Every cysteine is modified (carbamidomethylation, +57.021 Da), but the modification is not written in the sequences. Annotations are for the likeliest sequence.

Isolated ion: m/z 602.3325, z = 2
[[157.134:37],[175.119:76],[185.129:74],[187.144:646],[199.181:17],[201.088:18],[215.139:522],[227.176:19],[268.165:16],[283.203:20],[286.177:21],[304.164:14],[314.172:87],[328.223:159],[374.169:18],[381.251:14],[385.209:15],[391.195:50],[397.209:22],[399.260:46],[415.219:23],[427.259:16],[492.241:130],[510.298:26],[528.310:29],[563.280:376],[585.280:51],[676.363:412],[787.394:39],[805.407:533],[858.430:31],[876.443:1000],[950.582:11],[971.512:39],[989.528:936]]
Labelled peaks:
- 175.12: y1 +R
- 304.16: y2 +E
- 391.20: y3 +S
- 492.24: y4 +T
- 563.28: y5 +A
- 676.36: y6 +I
- 805.41: y7 +E
- 876.44: y8 +A
- 989.53: y9 +L
- 215.14: b2 +TL
- 328.22: b3 +L
- 399.26: b4 +A
- 374.17: y3-NH3
- 787.39: y7-H2O
- 858.43: y8-H2O
- 971.51: y9-H2O
- 381.25: b4-H2O
- 510.30: b5-H2O
- 187.14: a2
- 157.13: int(LA-CO)
- 185.13: int(LA)
- 199.18: int(LL-CO)
- 201.09: int(AE)
- 227.18: int(LL)
- 268.17: int(IAT-H2O)
- 286.18: int(IAT)
- 314.17: int(LAE)
- 385.21: int(AEIA)
- 415.22: int(EIAT)
- 427.26: int(LLAE)
Possible identities:
  TLLAEIATSER | 99%
Molecular formula: C51H90N14O19 | Matched intensity: 98% | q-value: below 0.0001 | Precursor neutral mass: 1202.650 Da

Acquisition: Species in the dataset: Spodoptera frugiperda and Trichoplusia ni. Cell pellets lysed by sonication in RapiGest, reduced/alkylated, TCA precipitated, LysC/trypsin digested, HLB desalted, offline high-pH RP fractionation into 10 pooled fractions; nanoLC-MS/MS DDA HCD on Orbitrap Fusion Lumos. Conditions of this sample: strain: High Five; material: cells; extract: tryptic peptides, high pH reversed-phase prefractionated; method: MaxQuant Andromeda peak list, HCD FTMS. Cleavage enzyme: trypsin. Processing: isotope clusters collapsed and converted to charge 1; other peaks left as measured.